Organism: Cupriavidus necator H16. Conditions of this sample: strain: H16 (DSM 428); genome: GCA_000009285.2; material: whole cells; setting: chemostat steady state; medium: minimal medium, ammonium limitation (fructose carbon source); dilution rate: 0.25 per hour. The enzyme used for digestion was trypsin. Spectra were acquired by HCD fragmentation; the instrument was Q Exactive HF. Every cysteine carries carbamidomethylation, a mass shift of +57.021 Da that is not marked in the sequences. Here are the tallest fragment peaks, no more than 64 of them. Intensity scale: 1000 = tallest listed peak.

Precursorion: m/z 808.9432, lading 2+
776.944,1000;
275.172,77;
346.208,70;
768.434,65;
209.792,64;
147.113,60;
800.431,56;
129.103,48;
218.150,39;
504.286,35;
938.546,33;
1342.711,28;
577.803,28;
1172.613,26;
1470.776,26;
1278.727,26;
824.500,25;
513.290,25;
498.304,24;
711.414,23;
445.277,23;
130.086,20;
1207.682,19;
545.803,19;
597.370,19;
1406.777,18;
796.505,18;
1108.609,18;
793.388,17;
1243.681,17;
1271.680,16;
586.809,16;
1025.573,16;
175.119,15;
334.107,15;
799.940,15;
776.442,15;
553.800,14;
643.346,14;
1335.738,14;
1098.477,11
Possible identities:
- RLVEVNINSM[Oxidation]VAGAK 99%
PTMs: oxidation on M10
Formula: C68H121N21O22S
Calculated monoisotopic mass: 1615.8716 Da
Error: +0.2 ppm
Share of listed intensity explained: 88%
Cleavages seen: 11 of 14
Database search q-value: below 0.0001
Observed mass: 1615.872 Da
Fragment ions:
prec-CH4SO++ 776.944
y3 275.172
y4 346.208
y1 147.113
prec-NH3++ 800.431
y1-H2O 129.103
y2 218.150
b9-H2O++ 504.286
b8 938.546
b12 1342.711
b10-H2O++ 577.803
b10 1172.613
b14 1470.776
b7 824.500
b9++ 513.290
b4 498.304
b6 711.414
y5 445.277
y1-NH3 130.086
b11-CH4SO 1207.682
b5 597.370
b14-CH4SO 1406.777
a7 796.505
b10-CH4SO 1108.609
y8 793.388
a11 1243.681
b11 1271.680
b10++ 586.809
b9 1025.573
prec-H2O++ 799.940
b13-CH4SO 1335.738